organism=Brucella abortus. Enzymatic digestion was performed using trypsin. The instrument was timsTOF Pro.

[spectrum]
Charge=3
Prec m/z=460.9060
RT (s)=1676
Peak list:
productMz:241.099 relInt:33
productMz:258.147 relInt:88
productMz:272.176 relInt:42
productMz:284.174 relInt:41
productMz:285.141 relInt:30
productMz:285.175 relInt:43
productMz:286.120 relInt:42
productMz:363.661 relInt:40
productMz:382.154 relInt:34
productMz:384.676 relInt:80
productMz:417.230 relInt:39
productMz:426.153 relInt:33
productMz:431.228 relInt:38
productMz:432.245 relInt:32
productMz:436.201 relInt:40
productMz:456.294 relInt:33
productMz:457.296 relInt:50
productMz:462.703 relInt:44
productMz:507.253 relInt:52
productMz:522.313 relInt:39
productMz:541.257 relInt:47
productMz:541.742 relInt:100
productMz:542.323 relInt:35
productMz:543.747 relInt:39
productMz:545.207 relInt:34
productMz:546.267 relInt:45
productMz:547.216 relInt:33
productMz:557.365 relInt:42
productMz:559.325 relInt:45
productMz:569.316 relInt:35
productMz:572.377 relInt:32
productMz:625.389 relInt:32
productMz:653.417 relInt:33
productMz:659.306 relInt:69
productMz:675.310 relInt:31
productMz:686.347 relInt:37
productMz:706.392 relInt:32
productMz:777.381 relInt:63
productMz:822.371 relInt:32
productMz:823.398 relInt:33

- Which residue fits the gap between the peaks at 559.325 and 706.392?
  Spacing 147.067 -> phenylalanine (F), residue mass 147.068.

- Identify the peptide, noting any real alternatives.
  {"GLKPYFEDFHK": 0.99}

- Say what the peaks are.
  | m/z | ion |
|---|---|
| 284.17 | y2 |
| 546.27 | y4 |
| 675.31 | y5 |
| 822.37 | y6 |
| 559.33 | b5 |
| 706.39 | b6 |

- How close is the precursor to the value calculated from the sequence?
  The m/z should be 460.9031 in theory, so the error is +6.4 ppm.

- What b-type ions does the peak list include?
  b5 and b6.